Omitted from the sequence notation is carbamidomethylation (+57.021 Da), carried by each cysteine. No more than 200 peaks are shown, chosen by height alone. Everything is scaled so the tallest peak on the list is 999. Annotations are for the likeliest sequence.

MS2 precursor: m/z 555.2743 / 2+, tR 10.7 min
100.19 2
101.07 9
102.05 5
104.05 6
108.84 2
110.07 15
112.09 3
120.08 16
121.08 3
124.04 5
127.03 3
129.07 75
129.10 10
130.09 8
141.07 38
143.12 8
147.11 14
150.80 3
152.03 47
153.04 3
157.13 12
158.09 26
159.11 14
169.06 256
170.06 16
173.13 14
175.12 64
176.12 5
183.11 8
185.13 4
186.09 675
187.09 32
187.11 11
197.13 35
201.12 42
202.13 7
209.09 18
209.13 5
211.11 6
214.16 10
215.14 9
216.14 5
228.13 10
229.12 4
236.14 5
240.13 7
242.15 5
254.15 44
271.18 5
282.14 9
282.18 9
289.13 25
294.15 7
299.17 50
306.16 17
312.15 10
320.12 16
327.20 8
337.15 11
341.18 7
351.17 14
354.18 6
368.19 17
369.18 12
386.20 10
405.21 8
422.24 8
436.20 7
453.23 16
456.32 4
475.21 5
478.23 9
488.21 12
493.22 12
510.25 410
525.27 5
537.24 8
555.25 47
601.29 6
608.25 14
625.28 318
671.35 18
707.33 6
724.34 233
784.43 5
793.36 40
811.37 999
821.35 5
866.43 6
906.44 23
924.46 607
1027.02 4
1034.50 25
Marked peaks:
175.12  y1 +R
306.16  y2 +M
453.23  y3 +F
510.25  y4 +G
625.28  y5 +D
724.34  y6 +V
811.37  y7 +S
924.46  y8 +I
186.09  b2 +GQ
299.17  b3 +I
386.20  b4 +S
289.13  y2-NH3
436.20  y3-NH3
493.22  y4-NH3
608.25  y5-NH3
793.36  y7-H2O
906.44  y8-H2O
1034.50  y9-H2O
169.06  b2-NH3
282.14  b3-NH3
368.19  b4-H2O
369.18  b4-NH3
158.09  a2
271.18  a3
159.11  int(SV-CO)
173.13  int(IS-CO)
183.11  int(IS-H2O)
187.11  int(SV)
201.12  int(IS)
214.16  int(QI-CO)
242.15  int(QI)
320.12  int(DGF)
101.07  imm(Q)
104.05  imm(M)
112.09  imm(R-NH3)
120.08  imm(F)
121.08  imm(F) 13C
170.06  b2-NH3 13C
176.12  y1 13C
187.09  b2 13C
202.13  int(IS) 13C
Shortlist:
1) GQISVDGFMR 0.99
Molecular formula: C47H76N14O15S; Calculated monoisotopic mass: 1108.5335 Da; Precursor mass error: +0.5 ppm; Matched intensity: 87%; Observed mass: 1108.534 Da

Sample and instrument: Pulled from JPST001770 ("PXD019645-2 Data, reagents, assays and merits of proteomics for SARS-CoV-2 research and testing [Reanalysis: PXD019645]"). Proteolysis was carried out with trypsin. Measured on Orbitrap Fusion Lumos.